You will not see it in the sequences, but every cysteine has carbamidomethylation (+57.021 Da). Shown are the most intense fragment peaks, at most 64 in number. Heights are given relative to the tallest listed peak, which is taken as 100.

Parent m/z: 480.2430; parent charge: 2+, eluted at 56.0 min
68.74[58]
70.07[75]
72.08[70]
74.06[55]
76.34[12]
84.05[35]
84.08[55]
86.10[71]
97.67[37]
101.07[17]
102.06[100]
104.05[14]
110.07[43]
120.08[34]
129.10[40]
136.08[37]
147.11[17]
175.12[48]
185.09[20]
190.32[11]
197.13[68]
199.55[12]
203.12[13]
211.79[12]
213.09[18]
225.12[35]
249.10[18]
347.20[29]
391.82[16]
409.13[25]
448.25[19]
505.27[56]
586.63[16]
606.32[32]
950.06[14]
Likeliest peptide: [Gln->pyro-Glu]-QLETGTATR (99%)
From protein: Uncharacterized protein (LtaPh_0302100, A0A640K950)
Observed mass: 958.471 Da
Residues the ladder does not order: Q1-L2, A7-T8
Explained peaks:
68.74[58] none
70.07[75] none
72.08[70] none
74.06[55] imm. T
76.34[12] none
84.05[35] a1
84.08[55] none
86.10[71] imm. L/I
97.67[37] none
101.07[17] imm. Q
102.06[100] imm. E
104.05[14] none
110.07[43] none
120.08[34] none
129.10[40] none
136.08[37] none
147.11[17] none
175.12[48] y1
185.09[20] none
190.32[11] none
197.13[68] a2
199.55[12] none
203.12[13] none
211.79[12] none
213.09[18] none
225.12[35] b2
249.10[18] none
347.20[29] y3
391.82[16] none
409.13[25] none
448.25[19] y4
505.27[56] y5
586.63[16] none
606.32[32] y6
950.06[14] none

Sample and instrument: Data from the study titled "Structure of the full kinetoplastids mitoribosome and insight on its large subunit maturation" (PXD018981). Species listed for the study: Leishmania tarentolae and Trypanosoma cruzi cruzi. Peptides were generated by digestion with trypsin. Which instrument and fragmentation? Q Exactive and HCD.